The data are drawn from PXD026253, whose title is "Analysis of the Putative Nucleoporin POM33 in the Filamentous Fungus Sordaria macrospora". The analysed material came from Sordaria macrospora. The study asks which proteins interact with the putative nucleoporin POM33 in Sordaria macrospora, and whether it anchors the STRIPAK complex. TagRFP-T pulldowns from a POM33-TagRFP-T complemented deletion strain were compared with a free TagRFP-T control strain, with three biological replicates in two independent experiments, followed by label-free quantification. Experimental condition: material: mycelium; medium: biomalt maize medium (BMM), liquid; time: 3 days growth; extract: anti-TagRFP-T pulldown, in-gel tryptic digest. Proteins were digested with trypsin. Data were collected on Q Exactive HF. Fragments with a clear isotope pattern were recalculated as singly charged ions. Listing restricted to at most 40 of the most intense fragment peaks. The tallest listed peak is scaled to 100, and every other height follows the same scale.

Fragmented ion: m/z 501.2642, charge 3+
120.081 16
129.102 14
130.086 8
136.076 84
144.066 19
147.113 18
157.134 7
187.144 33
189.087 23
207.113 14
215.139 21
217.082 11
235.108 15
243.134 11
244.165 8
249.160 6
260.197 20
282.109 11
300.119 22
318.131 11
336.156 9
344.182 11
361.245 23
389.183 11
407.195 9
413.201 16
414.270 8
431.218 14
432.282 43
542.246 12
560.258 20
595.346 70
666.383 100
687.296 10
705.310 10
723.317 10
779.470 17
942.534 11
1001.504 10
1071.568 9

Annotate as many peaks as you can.
147.113: y1 +K; 260.197: y2 +L; 361.245: y3 +T; 432.282: y4 +A; 595.346: y5 +Y; 666.383: y6 +A; 779.470: y7 +L; 942.534: y8 +Y; 1071.568: y9 +E; 217.082: b2 +DT; 318.131: b3 +T; 431.218: b4 +L; 560.258: b5 +E; 723.317: b6 +Y; 129.102: y1-H2O; 130.086: y1-NH3; 414.270: y4-H2O; 300.119: b3-H2O; 413.201: b4-H2O; 542.246: b5-H2O; 705.310: b6-H2O; 189.087: a2; 187.144: TL-CO internal; 207.113: AY-CO internal; 215.139: TL internal; 235.108: AY internal; 243.134: LE internal; 336.156: YAT internal; 344.182: TLE internal; 407.195: AYAT internal; 136.076: immonium Y

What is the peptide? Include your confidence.
DTTLEYLAYATLK
Reliability: 99%

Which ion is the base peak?
mz=666.383; ion=y6; description=the last 6 residues (AYATLK), charge 1+

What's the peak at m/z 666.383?
The ion at m/z 666.383 is y6, corresponding to the last 6 residues (AYATLK), charge 1+.

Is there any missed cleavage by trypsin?
No site was missed.

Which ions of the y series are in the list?
y1, y2, y3, y4, y5, y6, y7, y8 and y9.